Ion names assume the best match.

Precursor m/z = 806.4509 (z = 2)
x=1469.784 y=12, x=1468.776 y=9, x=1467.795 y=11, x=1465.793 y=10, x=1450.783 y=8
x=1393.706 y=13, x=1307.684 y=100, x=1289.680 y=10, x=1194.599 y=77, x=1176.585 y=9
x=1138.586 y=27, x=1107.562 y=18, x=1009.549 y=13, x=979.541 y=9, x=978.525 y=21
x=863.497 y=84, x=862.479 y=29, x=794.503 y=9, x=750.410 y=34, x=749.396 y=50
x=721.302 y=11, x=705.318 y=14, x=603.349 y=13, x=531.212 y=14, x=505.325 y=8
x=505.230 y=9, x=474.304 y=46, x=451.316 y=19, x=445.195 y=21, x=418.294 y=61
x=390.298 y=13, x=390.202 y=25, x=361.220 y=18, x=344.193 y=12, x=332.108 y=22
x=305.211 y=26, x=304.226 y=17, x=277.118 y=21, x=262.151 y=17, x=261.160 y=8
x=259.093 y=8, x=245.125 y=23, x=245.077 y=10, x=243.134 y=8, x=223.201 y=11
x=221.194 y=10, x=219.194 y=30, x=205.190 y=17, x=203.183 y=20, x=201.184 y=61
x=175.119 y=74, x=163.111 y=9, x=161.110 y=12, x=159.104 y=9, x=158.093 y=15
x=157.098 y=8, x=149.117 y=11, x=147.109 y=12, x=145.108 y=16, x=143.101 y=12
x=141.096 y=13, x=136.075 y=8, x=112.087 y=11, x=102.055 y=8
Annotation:
175.119	y1 +R
262.151	y2 +S
361.220	y3 +V
474.304	y4 +I
603.349	y5 +E
750.410	y6 +F
863.497	y7 +L
978.525	y8 +D
1107.562	y9 +E
1194.599	y10 +S
418.294	b1 +(itraq8)-L
505.325	b2 +S
749.396	b4 +ED
862.479	b5 +L
1009.549	b6 +F
1138.586	b7 +E
158.093	y1-NH3
245.125	y2-NH3
344.193	y3-NH3
1176.585	y10-H2O
390.298	a1
243.134	int. EI
245.077	int. ED
261.160	int. LF
277.118	int. FE
332.108	int. SED
390.202	int. LFE
445.195	int. SEDL
505.230	int. EDLF
102.055	E immonium
112.087	R-NH3 immonium
305.211	cleaved tag
Proposed sequence: (itraq8)-LSEDLFEIVSR - confident, 99%
Molecular formula: C65[13C]7H118N17[15N]O23 | Theoretical neutral mass: 1610.8822 Da | Precursor mass error: +3.1 ppm | Bonds covered: 10 of 10 | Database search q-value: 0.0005 | Protein match: Aminopeptidase N (PTTT1_LOCUS22163, A0A8J9S8T6) | Protein's organism: Phaeodactylum tricornutum | Order not shown by the fragments: none

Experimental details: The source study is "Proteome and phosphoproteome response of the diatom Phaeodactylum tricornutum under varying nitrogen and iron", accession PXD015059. The analysed material came from Phaeodactylum tricornutum. Sample details: material: cells. Cleaved with trypsin. Which instrument? LTQ Orbitrap Velos.